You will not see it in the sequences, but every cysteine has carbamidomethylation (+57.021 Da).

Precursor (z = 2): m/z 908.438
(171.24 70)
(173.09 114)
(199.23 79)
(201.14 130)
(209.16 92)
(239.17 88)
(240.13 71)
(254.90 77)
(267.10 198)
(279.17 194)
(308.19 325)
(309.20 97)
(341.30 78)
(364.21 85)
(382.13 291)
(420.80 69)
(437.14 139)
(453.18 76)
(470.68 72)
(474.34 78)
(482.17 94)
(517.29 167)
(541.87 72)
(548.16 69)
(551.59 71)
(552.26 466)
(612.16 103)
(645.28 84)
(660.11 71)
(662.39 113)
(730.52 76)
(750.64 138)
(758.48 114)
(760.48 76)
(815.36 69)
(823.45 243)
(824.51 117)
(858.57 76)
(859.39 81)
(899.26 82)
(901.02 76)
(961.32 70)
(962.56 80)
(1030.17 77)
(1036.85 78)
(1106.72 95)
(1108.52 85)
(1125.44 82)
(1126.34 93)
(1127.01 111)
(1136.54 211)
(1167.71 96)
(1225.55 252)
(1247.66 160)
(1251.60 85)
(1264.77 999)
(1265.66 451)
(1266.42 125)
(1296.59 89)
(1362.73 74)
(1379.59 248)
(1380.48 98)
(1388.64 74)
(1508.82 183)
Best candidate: VAHEDPMYDIIRDNK (0.99)
PTMs: none; Elemental formula: C78H122N22O26S; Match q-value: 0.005; Source protein: Retinitis pigmentosa 9 protein (RP9, Q8TA86); Protein's organism: Homo sapiens
Ion assignments:
(171.24 70) b2
(173.09 114) unknown
(199.23 79) unknown
(201.14 130) unknown
(209.16 92) unknown
(239.17 88) unknown
(240.13 71) unknown
(254.90 77) unknown
(267.10 198) unknown
(279.17 194) unknown
(308.19 325) b3
(309.20 97) unknown
(341.30 78) unknown
(364.21 85) unknown
(382.13 291) unknown
(420.80 69) unknown
(437.14 139) b4
(453.18 76) unknown
(470.68 72) unknown
(474.34 78) unknown
(482.17 94) unknown
(517.29 167) unknown
(541.87 72) unknown
(548.16 69) unknown
(551.59 71) unknown
(552.26 466) b5
(612.16 103) unknown
(645.28 84) y5
(660.11 71) unknown
(662.39 113) unknown
(730.52 76) unknown
(750.64 138) unknown
(758.48 114) y6
(760.48 76) unknown
(815.36 69) unknown
(823.45 243) y13^2
(824.51 117) unknown
(858.57 76) unknown
(859.39 81) y14^2
(899.26 82) precursor-H2O^2
(901.02 76) unknown
(961.32 70) unknown
(962.56 80) unknown
(1030.17 77) unknown
(1036.85 78) unknown
(1106.72 95) unknown
(1108.52 85) unknown
(1125.44 82) unknown
(1126.34 93) unknown
(1127.01 111) unknown
(1136.54 211) unknown
(1167.71 96) y9
(1225.55 252) unknown
(1247.66 160) y10-NH3
(1251.60 85) unknown
(1264.77 999) y10
(1265.66 451) y10+i
(1266.42 125) unknown
(1296.59 89) unknown
(1362.73 74) y11-NH3
(1379.59 248) y11
(1380.48 98) y11+i
(1388.64 74) unknown
(1508.82 183) y12

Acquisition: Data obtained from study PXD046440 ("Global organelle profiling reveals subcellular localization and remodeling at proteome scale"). The study covers Homo sapiens and Human coronavirus OC43. The sample: strain: HEK293; material: cells. The protease here was trypsin. Fragmentation by HCD; spectra measured on Orbitrap Fusion Lumos. Fragments were measured at unit resolution, so match them within 0.5 m/z.